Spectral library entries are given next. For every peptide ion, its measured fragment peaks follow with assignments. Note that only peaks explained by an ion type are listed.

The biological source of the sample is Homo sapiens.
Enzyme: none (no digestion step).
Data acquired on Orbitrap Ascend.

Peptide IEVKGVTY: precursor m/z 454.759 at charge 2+
| 136.076 | 69.6 | imm. Y
| 182.081 | 70.9 | y_1
| 215.139 | 87.1 | a_2
| 243.135 | 43.5 | b_2
| 283.130 | 30.9 | y_2
| 567.313 | 25.3 | y_5
| 666.383 | 100.0 | y_6
| 777.417 | 30.8 | y_7-18
| 795.424 | 82.0 | y_7
Match probability: 0.98

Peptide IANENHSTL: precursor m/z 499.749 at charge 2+
| 110.071 | 5.4 | imm. H
| 157.134 | 32.5 | a_2
| 185.129 | 15.3 | b_2
| 189.087 | 8.3 | internal ST
| 457.241 | 8.0 | y_4
| 495.196 | 8.6 | internal NENH
| 571.285 | 8.1 | y_5
| 700.326 | 9.9 | y_6
| 796.363 | 9.0 | y_7-18
| 797.343 | 13.8 | y_7-17
| 814.369 | 100.0 | y_7
| 849.387 | 9.6 | b_8-18
| 850.376 | 6.2 | b_8-17
| 867.399 | 15.9 | b_8
| 868.388 | 14.1 | y_8-17
| 885.407 | 88.9 | y_8
Match probability: 0.99